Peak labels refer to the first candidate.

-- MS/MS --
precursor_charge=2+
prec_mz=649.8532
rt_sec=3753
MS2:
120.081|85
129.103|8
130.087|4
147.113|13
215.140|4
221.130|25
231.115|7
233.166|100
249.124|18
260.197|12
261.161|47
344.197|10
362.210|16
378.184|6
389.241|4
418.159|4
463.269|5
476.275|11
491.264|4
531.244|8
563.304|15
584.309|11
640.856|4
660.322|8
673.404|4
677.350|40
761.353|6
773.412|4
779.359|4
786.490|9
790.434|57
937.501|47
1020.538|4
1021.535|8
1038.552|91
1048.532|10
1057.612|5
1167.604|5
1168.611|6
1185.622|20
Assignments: immonium F (120.081); y1-H2O+ (129.103); y1-NH3+ (130.087); y1+ (147.113); internal FT-CO (221.130); internal FT-H2O (231.115); a2+ (233.166); internal FT (249.124); y2+ (260.197); b2+ (261.161); b3-H2O+ (344.197); b3+ (362.210); y3+ (389.241); internal NSSE (418.159); y4+ (476.275); b4-H2O+ (491.264); y5+ (563.304); y10-H2O++ (584.309); p-H2O++ (640.856); y6-NH3+ (660.322); y6+ (677.350); y7-NH3+ (773.412); y7+ (790.434); y8+ (937.501); y9-H2O+ (1020.538); y9+ (1038.552); y10-H2O+ (1167.604); y10-H2O+ isotope (1168.611); y10+ (1185.622)
Peptide call: IFTFLNSSEIK
Reliability: 99%
Formula: C61H95N13O18; Theoretical neutral mass: 1297.6918 Da; Error: +0.0 ppm; Explained intensity: 91%; Backbone bonds with an ion: 10 of 10; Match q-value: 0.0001; From protein: Tyrosine--tRNA ligase, mitochondrial (MSY1, P48527); Organism: Saccharomyces cerevisiae; Observed mass: 1297.692 Da; Order not fixed by the main ion series: none

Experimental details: Organism(s): Saccharomyces cerevisiae. Conditions of this sample: material: mitochondria; method: Orbitrap Exploris 480, DDA positive mode. Proteolysis: trypsin.